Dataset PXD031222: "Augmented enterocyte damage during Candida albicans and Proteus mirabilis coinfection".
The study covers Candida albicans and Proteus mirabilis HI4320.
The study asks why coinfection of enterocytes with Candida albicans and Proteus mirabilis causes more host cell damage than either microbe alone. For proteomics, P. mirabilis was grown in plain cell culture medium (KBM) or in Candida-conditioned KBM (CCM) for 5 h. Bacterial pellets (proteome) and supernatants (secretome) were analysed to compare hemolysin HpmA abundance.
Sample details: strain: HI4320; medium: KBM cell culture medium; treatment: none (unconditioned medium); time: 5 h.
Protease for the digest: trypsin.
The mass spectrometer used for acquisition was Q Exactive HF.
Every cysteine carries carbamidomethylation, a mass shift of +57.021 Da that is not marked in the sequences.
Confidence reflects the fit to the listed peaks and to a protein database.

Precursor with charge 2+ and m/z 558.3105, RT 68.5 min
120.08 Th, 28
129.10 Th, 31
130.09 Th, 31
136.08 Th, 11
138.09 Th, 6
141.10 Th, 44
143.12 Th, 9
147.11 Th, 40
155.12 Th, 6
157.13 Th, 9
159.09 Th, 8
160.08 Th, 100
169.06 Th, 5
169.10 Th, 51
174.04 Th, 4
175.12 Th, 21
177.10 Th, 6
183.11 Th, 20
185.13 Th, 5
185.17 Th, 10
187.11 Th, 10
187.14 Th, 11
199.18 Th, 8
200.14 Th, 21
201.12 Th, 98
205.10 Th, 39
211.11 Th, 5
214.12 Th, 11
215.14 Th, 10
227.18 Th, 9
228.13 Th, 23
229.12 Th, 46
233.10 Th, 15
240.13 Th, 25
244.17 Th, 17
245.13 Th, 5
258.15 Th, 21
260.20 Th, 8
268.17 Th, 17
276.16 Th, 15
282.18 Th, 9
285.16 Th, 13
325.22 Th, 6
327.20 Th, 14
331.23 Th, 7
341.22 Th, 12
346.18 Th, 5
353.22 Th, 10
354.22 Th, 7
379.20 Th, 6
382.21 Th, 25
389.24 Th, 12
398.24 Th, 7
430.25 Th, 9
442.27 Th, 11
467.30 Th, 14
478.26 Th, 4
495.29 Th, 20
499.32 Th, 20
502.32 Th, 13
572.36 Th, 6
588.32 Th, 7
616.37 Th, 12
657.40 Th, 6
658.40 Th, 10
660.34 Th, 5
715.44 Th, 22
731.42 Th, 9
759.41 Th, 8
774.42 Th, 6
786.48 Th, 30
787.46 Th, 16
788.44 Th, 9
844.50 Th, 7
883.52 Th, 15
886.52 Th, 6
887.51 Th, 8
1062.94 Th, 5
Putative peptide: MTPAVNLLEK (very high, 99%)
PTMs: none
Formula: C49H86N12O15S
Error: +0.7 ppm
Bonds covered: 8 of 9
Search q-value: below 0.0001
Taxon: Proteus mirabilis
Measured neutral mass: 1114.606 Da
Labelled peaks:
  129.10 y_1-H2O
  130.09 y_1-NH3
  147.11 y_1
  205.10 a_2
  233.10 b_2
  258.15 y_2-H2O
  268.17 int(PAV)
  276.16 y_2
  285.16 int(AVN)
  327.20 int(VNL)
  341.22 int(NLL)
  382.21 int(PAVN)
  389.24 y_3
  398.24 int(AVNL)
  442.27 y_8(2+)
  495.29 int(PAVNL)
  502.32 y_4
  616.37 y_5
  715.44 y_6
  786.48 y_7
  883.52 y_8